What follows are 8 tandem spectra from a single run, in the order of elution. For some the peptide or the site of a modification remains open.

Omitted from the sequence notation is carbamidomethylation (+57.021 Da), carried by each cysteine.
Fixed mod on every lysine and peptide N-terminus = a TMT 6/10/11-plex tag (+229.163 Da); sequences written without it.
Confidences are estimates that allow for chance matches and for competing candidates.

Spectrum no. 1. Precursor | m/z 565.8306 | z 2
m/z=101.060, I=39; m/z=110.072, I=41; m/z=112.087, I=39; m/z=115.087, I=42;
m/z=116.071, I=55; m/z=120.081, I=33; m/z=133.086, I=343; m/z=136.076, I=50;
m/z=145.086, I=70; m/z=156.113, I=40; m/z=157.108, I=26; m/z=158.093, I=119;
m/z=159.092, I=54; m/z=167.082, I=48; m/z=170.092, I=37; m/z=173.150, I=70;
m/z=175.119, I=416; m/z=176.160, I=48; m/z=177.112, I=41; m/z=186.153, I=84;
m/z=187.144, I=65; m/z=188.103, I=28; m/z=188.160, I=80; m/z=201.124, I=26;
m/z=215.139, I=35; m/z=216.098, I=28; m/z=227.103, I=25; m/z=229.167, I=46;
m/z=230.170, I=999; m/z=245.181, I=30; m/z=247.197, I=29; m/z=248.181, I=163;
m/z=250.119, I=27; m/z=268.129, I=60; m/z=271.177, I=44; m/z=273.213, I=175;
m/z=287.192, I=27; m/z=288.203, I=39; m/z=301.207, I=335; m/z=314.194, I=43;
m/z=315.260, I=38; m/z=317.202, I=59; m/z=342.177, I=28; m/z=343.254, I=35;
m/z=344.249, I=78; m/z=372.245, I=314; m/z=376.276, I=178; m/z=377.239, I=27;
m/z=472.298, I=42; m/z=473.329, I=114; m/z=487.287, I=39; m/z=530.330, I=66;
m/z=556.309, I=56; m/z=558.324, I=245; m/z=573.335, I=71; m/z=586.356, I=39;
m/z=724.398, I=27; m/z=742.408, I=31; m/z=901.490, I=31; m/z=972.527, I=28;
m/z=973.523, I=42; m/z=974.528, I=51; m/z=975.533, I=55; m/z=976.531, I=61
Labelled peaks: 175.119 y(1) +R, 288.203 y(2) +I, 573.335 y(5) +PST, 301.207 b(1) +A, 372.245 b(2) +A, 558.324 b(3) +W, 742.408 b(5) +PS, 157.108 y(1)-H2O, 158.093 y(1)-NH3, 271.177 y(2)-NH3, 556.309 y(5)-NH3, 724.398 b(5)-H2O, 273.213 a(1), 344.249 a(2), 530.330 a(3), 112.087 immonium R-NH3, 159.092 immonium W, 230.170 intact tag
Proposed sequence: AAWPSTIR, 0.85
Theoretical neutral mass: 1129.6447 Da | Protein: Acetyl-coenzyme A synthetase (EMIHUDRAFT_451133, R1CA29) | Residues the ladder does not order: P4-S5

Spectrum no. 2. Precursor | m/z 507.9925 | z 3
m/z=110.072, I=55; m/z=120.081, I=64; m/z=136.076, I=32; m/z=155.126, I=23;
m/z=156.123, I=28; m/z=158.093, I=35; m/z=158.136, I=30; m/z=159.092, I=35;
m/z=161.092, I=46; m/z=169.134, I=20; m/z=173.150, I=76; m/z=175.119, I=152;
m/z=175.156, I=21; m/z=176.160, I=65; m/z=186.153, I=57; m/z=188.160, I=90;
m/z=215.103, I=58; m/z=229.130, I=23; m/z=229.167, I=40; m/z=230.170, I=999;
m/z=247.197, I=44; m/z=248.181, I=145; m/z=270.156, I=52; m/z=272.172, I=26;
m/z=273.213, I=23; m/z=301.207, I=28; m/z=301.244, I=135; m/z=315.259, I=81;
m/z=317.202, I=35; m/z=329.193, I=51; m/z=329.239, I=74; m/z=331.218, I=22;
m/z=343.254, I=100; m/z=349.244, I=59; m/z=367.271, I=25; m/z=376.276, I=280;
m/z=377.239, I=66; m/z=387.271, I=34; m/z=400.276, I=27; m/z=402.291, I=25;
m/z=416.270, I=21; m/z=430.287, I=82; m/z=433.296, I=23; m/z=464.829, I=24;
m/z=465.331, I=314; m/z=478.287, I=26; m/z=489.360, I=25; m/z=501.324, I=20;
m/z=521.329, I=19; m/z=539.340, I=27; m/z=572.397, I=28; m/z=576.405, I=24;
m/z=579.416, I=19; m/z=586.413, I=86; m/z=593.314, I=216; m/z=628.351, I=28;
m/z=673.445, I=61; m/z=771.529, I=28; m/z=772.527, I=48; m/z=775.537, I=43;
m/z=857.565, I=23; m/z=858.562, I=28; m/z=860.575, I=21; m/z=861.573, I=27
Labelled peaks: 376.276 y(1) +K, 367.271 y(2)^2+ +K, 465.331 y(4)^2+ +PV, 377.239 b(1) +F, 478.287 b(2) +T, 593.314 b(3) +D, 349.244 a(1), 120.081 immonium F, 230.170 intact tag
Proposed sequence: FTDPVKK, 0.70

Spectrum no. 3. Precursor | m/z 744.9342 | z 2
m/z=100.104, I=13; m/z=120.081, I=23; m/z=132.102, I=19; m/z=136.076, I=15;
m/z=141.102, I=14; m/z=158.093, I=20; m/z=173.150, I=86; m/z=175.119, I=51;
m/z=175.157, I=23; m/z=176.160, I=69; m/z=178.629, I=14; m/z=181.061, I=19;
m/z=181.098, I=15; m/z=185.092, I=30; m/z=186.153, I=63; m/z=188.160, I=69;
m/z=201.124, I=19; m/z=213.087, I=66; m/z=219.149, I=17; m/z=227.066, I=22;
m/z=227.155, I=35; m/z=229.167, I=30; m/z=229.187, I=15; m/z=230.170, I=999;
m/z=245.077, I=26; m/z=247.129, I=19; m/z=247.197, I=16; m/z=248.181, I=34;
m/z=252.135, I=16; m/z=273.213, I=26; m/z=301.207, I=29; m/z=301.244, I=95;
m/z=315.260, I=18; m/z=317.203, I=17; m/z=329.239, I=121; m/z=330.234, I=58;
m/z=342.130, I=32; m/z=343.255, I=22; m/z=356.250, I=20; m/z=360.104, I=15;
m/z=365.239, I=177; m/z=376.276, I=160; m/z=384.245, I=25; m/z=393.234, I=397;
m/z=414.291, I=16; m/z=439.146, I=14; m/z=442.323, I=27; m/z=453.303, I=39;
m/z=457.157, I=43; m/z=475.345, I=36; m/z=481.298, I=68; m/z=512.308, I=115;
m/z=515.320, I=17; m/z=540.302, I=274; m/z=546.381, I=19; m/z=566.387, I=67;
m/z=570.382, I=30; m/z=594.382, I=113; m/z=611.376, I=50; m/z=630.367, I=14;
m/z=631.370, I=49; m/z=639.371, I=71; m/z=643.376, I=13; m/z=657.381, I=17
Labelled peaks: none
Proposed sequence: no reliable match

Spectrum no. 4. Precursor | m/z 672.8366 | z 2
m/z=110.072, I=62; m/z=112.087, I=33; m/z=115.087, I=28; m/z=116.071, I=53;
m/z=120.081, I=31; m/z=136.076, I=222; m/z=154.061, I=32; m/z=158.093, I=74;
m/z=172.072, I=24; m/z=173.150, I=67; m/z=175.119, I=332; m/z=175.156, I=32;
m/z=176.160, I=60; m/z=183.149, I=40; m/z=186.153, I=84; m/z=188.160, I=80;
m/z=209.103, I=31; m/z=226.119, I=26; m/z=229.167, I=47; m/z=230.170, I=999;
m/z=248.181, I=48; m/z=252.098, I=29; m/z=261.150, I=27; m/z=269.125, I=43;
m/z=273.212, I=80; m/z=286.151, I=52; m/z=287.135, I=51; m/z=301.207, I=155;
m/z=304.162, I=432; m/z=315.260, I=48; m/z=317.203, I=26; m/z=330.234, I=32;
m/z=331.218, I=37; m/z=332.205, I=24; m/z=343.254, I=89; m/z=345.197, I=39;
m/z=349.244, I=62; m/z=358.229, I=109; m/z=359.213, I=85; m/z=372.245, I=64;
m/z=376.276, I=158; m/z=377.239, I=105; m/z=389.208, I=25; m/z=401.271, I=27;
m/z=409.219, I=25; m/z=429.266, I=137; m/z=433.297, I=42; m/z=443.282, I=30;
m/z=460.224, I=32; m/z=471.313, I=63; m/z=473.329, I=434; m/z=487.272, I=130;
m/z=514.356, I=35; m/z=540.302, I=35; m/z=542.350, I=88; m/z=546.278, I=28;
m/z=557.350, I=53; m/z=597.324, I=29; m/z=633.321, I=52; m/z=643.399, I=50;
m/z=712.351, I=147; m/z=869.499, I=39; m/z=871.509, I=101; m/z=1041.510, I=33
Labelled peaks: 175.119 y(1) +R, 304.162 y(2) +E, 633.321 y(5) +LTD, 377.239 b(1) +F, 540.302 b(2) +Y, 597.324 b(3) +G, 712.351 b(4) +D, 1041.510 b(7) +LTD, 158.093 y(1)-NH3, 286.151 y(2)-H2O, 287.135 y(2)-NH3, 349.244 a(1), 112.087 immonium R-NH3, 120.081 immonium F, 136.076 immonium Y, 230.170 intact tag
Proposed sequence: FYGDLTDER, 0.80

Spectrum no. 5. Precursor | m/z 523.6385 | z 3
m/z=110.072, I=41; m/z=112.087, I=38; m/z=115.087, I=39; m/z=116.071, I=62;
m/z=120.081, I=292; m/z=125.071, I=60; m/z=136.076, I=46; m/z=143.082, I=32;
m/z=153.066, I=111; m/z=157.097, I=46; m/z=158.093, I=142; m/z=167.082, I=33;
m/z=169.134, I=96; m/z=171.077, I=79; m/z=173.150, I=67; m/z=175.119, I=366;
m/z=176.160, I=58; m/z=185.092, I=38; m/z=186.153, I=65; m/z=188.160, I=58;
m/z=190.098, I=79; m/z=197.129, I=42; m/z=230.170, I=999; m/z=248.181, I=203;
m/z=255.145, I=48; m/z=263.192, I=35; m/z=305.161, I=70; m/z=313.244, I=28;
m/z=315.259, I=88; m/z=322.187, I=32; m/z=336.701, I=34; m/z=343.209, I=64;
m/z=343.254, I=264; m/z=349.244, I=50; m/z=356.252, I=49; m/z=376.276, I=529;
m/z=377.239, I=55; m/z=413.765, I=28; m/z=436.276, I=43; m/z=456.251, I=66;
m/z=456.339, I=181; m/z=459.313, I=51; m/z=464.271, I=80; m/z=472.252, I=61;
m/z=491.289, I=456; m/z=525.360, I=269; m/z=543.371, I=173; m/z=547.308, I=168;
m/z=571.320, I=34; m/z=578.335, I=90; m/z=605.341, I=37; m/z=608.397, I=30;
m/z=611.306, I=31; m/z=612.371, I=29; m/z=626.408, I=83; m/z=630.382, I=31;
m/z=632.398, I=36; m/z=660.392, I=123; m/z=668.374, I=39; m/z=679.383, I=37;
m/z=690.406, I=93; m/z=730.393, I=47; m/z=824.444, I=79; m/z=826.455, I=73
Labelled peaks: 376.276 y(1) +K, 578.335 y(3) +SD, 679.383 y(4) +T, 343.254 b(1) +L, 456.339 b(2) +L, 543.371 b(3) +S, 690.406 b(4) +M(ox), 525.360 b(3)-H2O, 626.408 b(4)-CH4SO, 315.259 a(1), 230.170 intact tag
Proposed sequence: LLSM(ox)ISTSDK, 0.90
Theoretical neutral mass: 1567.8897 Da | Residues the ladder does not order: I5-S6, S8-D9

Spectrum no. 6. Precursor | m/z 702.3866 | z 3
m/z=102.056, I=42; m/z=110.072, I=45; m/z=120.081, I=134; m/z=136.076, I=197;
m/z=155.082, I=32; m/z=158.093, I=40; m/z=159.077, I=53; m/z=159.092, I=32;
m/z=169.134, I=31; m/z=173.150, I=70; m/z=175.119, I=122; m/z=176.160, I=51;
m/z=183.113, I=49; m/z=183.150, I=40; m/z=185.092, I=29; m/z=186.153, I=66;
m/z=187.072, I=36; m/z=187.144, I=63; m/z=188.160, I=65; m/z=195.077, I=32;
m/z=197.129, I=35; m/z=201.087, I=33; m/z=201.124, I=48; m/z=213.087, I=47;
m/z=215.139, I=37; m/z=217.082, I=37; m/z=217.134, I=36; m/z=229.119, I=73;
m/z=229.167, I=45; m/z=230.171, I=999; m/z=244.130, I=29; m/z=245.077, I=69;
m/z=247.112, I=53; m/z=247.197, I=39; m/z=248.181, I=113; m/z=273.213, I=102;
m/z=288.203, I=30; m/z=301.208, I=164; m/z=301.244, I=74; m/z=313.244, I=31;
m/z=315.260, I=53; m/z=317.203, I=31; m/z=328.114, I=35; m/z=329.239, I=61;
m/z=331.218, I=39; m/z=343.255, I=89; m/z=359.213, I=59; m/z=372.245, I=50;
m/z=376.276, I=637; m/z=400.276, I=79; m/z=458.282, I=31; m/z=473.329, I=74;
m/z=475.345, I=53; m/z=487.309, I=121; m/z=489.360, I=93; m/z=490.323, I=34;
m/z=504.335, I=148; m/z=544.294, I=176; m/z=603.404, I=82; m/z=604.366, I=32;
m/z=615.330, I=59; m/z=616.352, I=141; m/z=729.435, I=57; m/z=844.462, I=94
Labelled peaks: 376.276 y(1) +K, 504.335 y(2) +Q, 603.404 y(3) +V, 301.208 b(1) +A, 400.276 b(2) +V, 487.309 b(3) +S, 616.352 b(4) +E, 729.435 b(5) +L, 844.462 b(6) +D, 273.213 a(1), 102.056 immonium E, 230.171 intact tag
Proposed sequence: AVSELDETLDAEVQK, 0.98
Theoretical neutral mass: 2104.1305 Da | Residues the ladder does not order: E7-E12

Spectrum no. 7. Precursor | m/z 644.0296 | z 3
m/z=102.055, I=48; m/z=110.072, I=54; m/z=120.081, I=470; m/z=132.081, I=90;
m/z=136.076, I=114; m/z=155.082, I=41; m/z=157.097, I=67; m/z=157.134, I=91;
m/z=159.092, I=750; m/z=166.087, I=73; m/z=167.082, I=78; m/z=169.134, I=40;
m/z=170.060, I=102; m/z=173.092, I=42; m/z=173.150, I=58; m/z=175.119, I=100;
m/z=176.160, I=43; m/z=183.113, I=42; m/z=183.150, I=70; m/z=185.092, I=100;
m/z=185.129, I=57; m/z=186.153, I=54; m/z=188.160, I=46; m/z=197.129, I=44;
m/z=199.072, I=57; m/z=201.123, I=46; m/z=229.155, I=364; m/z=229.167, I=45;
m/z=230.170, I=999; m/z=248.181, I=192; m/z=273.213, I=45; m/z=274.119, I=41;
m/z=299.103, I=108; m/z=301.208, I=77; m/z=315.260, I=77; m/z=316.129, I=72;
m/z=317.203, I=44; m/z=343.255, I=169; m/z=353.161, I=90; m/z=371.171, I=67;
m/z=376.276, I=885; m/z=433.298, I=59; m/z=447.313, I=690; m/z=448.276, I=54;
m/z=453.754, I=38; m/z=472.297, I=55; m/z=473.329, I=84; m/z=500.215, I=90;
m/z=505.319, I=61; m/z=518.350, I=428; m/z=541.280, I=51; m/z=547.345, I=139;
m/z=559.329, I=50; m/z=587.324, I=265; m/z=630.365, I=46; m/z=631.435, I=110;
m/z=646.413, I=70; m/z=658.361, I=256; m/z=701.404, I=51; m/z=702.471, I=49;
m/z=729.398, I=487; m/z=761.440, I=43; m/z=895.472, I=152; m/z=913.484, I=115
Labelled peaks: 376.276 y(1) +K, 447.313 y(2) +A, 518.350 y(3) +A, 631.435 y(4) +L, 702.471 y(5) +A, 343.255 b(1) +L, 472.297 b(2) +E, 587.324 b(3) +D, 658.361 b(4) +A, 729.398 b(5) +A, 913.484 b(7) +PS, 895.472 b(7)-H2O, 315.260 a(1), 559.329 a(3), 630.365 a(4), 701.404 a(5), 157.097 int. PS-CO, 157.134 int. AL-CO, 167.082 int. PS-H2O, 185.092 int. PS, 185.129 int. AL, 274.119 int. SW, 316.129 int. WE, 353.161 int. PSW-H2O, 371.171 int. PSW, 500.215 int. PSWE, 102.055 immonium E, 159.092 immonium W, 230.170 intact tag
Proposed sequence: LEDAAPSWEALAAK, 0.99
Theoretical neutral mass: 1929.0613 Da | Residues the ladder does not order: P6-S7, W8-E9

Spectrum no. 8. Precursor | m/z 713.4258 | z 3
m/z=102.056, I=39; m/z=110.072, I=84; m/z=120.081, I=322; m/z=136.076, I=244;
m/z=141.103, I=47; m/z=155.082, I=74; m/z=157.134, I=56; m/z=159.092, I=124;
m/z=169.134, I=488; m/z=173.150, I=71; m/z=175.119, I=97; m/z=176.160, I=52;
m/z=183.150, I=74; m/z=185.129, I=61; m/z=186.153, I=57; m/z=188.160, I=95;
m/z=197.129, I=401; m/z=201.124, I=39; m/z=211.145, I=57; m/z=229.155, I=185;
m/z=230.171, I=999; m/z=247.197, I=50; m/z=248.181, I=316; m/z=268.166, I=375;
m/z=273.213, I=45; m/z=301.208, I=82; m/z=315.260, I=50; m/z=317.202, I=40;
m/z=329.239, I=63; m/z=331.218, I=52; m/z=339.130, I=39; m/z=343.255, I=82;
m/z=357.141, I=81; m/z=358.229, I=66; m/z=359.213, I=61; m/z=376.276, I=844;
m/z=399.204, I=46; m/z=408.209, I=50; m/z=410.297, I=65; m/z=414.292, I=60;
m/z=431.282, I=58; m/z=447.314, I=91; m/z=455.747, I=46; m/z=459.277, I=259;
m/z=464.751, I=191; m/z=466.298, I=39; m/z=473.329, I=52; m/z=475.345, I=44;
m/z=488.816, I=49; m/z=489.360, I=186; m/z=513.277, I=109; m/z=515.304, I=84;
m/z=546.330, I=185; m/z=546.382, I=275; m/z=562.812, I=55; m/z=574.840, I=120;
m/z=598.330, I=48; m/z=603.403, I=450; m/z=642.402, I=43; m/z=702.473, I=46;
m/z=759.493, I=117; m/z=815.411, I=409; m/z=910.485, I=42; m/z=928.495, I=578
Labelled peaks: none
Proposed sequence: unknown

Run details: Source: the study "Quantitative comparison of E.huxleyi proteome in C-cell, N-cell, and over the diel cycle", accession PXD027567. The sample analysed here came from Emiliania huxleyi. Protease: trypsin. Acquisition: HCD on Q Exactive HF.